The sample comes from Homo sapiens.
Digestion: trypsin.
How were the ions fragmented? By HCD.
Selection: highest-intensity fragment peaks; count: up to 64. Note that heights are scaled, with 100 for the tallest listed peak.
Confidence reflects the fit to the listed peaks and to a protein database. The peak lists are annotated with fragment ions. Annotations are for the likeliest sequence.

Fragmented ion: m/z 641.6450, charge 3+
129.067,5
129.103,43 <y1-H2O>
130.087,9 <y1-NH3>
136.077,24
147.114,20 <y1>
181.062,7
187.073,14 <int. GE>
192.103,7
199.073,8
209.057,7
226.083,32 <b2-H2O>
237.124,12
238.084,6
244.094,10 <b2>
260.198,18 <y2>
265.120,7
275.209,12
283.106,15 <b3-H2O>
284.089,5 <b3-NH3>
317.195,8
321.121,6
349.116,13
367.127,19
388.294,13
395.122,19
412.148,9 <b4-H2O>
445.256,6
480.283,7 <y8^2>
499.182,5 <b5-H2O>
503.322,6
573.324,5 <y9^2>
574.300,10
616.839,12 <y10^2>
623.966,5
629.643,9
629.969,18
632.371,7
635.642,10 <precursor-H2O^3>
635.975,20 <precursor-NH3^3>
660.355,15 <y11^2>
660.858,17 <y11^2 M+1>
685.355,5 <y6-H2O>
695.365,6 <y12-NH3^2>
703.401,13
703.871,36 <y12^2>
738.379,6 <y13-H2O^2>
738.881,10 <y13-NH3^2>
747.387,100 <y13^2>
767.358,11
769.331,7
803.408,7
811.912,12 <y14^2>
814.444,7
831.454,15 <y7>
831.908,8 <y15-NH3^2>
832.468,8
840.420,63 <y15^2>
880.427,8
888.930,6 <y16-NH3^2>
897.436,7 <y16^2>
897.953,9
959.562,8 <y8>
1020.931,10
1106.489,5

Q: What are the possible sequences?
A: ENGESSSSWKKQAEDIK
Conf.: 99%

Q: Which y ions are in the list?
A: y1, y2, y7, y8, y9, y10, y11, y12, y13, y14, y15 and y16.

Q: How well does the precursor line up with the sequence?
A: The calculated m/z is 641.6412, so the error is +5.9 ppm.